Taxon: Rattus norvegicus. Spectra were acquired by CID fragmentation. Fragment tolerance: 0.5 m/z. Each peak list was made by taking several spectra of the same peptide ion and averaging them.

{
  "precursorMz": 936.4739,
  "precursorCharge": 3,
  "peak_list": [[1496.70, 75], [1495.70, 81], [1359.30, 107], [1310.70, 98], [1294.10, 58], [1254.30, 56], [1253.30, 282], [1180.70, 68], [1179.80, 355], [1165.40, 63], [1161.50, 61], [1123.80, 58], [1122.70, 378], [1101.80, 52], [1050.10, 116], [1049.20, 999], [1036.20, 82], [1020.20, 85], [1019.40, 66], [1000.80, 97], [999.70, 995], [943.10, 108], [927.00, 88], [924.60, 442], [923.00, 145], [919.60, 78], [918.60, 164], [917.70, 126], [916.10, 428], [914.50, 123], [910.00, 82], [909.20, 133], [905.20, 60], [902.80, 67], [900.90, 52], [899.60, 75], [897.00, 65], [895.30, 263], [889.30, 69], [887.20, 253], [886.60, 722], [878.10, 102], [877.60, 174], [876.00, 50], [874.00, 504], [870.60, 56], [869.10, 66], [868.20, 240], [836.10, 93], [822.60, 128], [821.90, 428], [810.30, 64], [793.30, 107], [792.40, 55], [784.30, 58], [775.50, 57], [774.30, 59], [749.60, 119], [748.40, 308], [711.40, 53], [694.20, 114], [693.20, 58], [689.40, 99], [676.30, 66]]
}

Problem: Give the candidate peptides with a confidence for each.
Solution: TSNM[Oxidation]NFVLIEFPIEEQDHLLVFR
Reliability: 99%

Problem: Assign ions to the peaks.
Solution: b6-H2O+ 693.20; b6+ 711.40; y12++ 748.40; y6+ 784.30; b7-H2O+ 792.40; b7-NH3+ 793.30; b7+ 810.30; y13++ 821.90; y20+++ 836.10; y21+++ 874.00; y14-H2O++ 877.60; y14++ 886.60; y7+ 899.60; y15++ 943.10; y16++ 999.70; b9-NH3+ 1019.40; y17++ 1049.20; y18++ 1122.70; b10+ 1165.40; y19++ 1179.80; y20++ 1253.30; y12+ 1495.70; y12+ 13C 1496.70

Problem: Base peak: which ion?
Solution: You are looking at y17++ at m/z 1049.20, which corresponds to the last 17 residues (VLIEFPIEEQDHLLVFR), charge 2+.

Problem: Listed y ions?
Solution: y6, y7, y12, y13, y14, y15, y16, y17, y18, y19, y20 and y21.

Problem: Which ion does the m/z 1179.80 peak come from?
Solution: At m/z 1179.80 the ion is y19++, which denotes the last 19 residues (NFVLIEFPIEEQDHLLVFR), charge 2+.

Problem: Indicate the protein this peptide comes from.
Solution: Platelet endothelial cell adhesion molecule (Pecam1, Q3SWT0), residues 172 to 194.